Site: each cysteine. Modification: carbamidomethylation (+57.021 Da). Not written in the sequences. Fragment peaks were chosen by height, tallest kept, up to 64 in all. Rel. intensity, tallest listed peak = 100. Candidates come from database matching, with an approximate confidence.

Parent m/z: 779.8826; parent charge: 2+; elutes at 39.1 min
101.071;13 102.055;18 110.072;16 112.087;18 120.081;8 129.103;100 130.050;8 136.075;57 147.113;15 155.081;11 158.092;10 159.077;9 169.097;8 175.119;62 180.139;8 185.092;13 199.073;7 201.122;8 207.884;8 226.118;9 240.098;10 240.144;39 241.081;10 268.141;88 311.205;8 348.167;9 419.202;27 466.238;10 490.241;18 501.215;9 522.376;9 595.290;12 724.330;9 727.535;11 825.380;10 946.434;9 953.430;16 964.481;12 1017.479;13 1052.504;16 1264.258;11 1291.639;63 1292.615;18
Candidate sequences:
1. (-17.03)-QRPAAVQTEEQYR	0.99
Modifications: cyclisation to pyroglutamate on the N-terminus
Formula: C66H103N21O23
Precursor mass error: -1.9 ppm
Intensity explained: 61%
Bond coverage: 8 of 12
Measured neutral mass: 1557.751 Da
Identified fragments:
101.071;13(imm Q) 102.055;18(imm E) 110.072;16(?) 112.087;18(imm R-NH3) 120.081;8(?) 129.103;100(?) 130.050;8(?) 136.075;57(imm Y) 147.113;15(?) 155.081;11(?) 158.092;10(y1-NH3+) 159.077;9(?) 169.097;8(int(PA)) 175.119;62(y1+) 180.139;8(?) 185.092;13(?) 199.073;7(?) 201.122;8(?) 207.884;8(?) 226.118;9(?) 240.098;10(?) 240.144;39(a2+) 241.081;10(?) 268.141;88(b2+) 311.205;8(?) 348.167;9(b3-NH3+) 419.202;27(b4-NH3+) 466.238;10(y3+) 490.241;18(b5-NH3+) 501.215;9(?) 522.376;9(?) 595.290;12(y4+) 724.330;9(y5+) 727.535;11(?) 825.380;10(y6+) 946.434;9(?) 953.430;16(y7+) 964.481;12(b9+) 1017.479;13(?) 1052.504;16(y8+) 1264.258;11(?) 1291.639;63(y11+) 1292.615;18(?)

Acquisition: Origin (species): Homo sapiens. The sample: material: peripheral blood mononuclear cells; treatment: untreated control; extract: cytoplasmic proteins; method: LC-MS/MS, Q Exactive. Digestion of the proteins employed trypsin. The fragments were produced by HCD.